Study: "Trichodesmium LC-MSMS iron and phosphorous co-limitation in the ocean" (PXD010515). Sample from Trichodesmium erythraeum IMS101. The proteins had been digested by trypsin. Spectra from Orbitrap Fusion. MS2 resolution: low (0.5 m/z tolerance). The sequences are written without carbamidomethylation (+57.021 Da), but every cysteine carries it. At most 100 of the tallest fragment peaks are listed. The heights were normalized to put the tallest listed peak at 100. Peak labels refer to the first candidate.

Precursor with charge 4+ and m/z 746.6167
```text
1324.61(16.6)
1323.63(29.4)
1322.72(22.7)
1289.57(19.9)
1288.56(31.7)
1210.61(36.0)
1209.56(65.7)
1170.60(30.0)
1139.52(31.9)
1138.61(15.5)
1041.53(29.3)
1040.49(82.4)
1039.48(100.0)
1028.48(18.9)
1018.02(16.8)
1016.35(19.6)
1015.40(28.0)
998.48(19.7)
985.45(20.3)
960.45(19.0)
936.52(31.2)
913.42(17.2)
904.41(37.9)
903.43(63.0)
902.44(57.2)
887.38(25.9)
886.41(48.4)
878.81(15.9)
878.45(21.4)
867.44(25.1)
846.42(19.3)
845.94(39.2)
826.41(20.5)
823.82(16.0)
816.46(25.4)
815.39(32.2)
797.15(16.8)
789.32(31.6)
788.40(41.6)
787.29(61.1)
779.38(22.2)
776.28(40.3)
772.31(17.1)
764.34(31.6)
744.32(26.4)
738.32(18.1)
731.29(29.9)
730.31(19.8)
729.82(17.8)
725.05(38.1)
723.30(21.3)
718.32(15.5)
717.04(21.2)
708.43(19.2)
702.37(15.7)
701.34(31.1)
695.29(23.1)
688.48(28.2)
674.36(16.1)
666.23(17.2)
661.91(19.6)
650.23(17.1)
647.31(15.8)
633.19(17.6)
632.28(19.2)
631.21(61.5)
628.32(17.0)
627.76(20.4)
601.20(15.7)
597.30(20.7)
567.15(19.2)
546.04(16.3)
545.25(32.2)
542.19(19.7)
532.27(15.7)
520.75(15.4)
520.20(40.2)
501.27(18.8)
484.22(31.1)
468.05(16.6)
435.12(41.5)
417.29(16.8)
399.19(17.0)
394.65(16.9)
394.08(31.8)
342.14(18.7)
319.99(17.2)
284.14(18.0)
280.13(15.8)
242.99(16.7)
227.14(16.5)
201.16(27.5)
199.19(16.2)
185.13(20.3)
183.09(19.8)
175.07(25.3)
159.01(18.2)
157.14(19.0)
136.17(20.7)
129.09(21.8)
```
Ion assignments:
mz,ion
175.07,y1
545.25,y5
744.32,y7
815.39,y8
902.44,y9
1039.48,y10
520.20,y10^2
1138.61,y11
1209.56,y12
1322.72,y13
661.91,y13^2
718.32,y14^2
776.28,y15^2
985.45,y19^2
280.13,b3
484.22,b5
631.21,b6
730.31,b7
787.29,b8
394.08,b8^2
886.41,b9
1015.40,b10
708.43,b14-H2O^2
399.19,y4-NH3 or a4
632.28,b6 M+1
887.38,b9 M+1
1016.35,b10 M+1
1040.49,y10 M+1
1210.61,y12 M+1
ID: AHAFGM[+15.9949]VGVEVDGM[+15.9949]DILAVHSAAQEAVAR (firm, 99%)
Mods: oxidation on M6 and oxidation on M14
Protein: Pyruvate dehydrogenase E1 component subunit alpha (pdhA, Q10UV4)
Organism: Trichodesmium erythraeum
Measured neutral mass: 2982.438 Da